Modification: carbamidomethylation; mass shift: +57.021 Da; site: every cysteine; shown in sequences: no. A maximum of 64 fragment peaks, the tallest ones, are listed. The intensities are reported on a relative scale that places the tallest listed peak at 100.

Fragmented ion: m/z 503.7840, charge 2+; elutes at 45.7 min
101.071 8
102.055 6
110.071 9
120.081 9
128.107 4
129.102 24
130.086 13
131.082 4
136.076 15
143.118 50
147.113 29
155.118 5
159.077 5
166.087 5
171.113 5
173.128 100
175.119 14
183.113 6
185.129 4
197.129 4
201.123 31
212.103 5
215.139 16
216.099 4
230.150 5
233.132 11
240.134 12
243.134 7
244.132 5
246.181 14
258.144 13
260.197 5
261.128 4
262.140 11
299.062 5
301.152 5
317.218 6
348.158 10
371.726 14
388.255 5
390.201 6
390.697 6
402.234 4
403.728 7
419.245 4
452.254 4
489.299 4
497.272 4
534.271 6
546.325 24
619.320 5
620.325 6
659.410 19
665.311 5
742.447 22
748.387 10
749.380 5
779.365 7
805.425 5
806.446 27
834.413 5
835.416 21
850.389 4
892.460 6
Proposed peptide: TVM(+15.99)LGTAAVK
Est. probability: 99%
Could also be: nothing close
Elemental formula: C43H79N11O14S
Error: +0.6 ppm
Explained intensity: 60%
Order not fixed by the main ion series: T1-V2
Peak labels:
129.102	y1-H2O
130.086	y1-NH3
143.118	int LG-CO
147.113	y1
171.113	int LG
173.128	a2
183.113	b2-H2O
201.123	b2
233.132	int M(+15.99)L-CO
246.181	y2
261.128	int M(+15.99)L
301.152	int GTAA
317.218	y3
348.158	b3
371.726	y8-CH4SO++
388.255	y4
403.728	y8++
489.299	y5
546.325	y6
659.410	y7
742.447	y8-CH4SO
806.446	y8
Likely interfering peptide: ASANMDLMR/2 at m/z 504.73, with b2 159.077, y1 175.119, y3 419.245, y4 534.271, y5 665.311, y7 850.389

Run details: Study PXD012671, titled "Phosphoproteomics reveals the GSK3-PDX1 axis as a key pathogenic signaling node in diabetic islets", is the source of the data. Species listed for the study: Homo sapiens and Mus musculus. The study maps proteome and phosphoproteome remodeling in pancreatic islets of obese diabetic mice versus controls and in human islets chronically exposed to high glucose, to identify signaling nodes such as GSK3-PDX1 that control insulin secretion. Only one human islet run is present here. Sample details: material: pancreatic islets. The proteins had been digested by trypsin. Setup: Q Exactive, HCD.